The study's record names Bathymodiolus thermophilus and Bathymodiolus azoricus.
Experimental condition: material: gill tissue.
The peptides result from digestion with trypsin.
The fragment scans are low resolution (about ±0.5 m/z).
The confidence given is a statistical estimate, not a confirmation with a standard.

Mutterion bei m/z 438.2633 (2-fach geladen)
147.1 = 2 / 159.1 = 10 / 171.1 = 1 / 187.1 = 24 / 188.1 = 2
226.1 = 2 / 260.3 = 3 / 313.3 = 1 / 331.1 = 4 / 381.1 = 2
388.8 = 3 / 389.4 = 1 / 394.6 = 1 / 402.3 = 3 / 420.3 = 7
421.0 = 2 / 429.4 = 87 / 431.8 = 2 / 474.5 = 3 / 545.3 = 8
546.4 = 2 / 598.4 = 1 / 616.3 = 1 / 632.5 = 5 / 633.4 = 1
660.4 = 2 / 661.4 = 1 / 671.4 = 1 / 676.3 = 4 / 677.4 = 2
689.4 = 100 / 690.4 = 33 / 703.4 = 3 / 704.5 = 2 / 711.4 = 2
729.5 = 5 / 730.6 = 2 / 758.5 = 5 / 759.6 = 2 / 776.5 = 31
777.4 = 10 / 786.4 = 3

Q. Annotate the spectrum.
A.
689.4 y7
429.4 precursor-H2O 2+
690.4 y7 M+1
776.5 y8
187.1 b2
159.1 a2
777.4 y8 M+1
545.3 y5
729.5 b8
632.5 y6
758.5 y8-H2O
331.1 b4
388.8 y8 2+
474.5 y4
260.3 y2
402.3 b5
226.1 b3-H2O
711.4 b8-H2O
546.4 y5 M+1
730.6 b8 M+1
633.4 y6 M+1

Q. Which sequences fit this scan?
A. VSGSATIIK
Conf.: secure

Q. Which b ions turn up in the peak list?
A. b2, b4, b5 and b8.

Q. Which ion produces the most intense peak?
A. Identity of m/z 689.4: y7 - the last 7 residues (GSATIIK), charge 1+.

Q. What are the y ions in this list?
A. y2, y4, y5, y6, y7 and y8.

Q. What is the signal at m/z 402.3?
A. The peak at m/z 402.3 is the ion b5, which here means the first 5 residues (VSGSA), charge 1+.